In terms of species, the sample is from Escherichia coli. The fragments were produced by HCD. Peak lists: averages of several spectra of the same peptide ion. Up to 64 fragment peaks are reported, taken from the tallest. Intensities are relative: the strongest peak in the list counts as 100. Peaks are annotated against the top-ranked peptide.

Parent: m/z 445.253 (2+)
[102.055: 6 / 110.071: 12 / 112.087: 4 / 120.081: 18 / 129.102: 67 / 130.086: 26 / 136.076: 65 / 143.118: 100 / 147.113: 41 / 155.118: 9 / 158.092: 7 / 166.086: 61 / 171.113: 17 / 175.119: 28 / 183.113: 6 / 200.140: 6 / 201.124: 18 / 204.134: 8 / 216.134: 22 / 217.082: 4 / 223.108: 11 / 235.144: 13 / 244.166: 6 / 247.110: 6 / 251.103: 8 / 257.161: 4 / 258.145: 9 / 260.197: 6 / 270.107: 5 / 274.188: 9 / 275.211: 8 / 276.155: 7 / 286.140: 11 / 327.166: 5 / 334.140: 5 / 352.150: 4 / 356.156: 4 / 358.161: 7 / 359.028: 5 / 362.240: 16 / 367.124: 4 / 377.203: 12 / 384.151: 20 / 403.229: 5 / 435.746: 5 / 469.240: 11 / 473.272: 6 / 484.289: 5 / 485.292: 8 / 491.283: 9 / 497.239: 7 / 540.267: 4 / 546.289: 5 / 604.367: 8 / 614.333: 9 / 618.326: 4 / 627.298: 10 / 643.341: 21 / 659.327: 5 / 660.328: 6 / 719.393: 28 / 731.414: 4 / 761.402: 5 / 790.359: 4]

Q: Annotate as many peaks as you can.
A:
m/z 147.113: y1
m/z 275.211: y2
m/z 362.240: y3
m/z 491.283: y4
m/z 604.367: y5
m/z 719.393: y6
m/z 171.113: b2
m/z 286.140: b3
m/z 129.102: y1-H2O
m/z 130.086: y1-NH3
m/z 473.272: y4-H2O
m/z 143.118: a2
m/z 258.145: a3
m/z 358.161: int DLE
m/z 102.055: imm(E)

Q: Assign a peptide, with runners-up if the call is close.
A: GIDLESKK
Conf.: 0.99

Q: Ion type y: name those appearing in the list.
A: y1, y2, y3, y4, y5 and y6.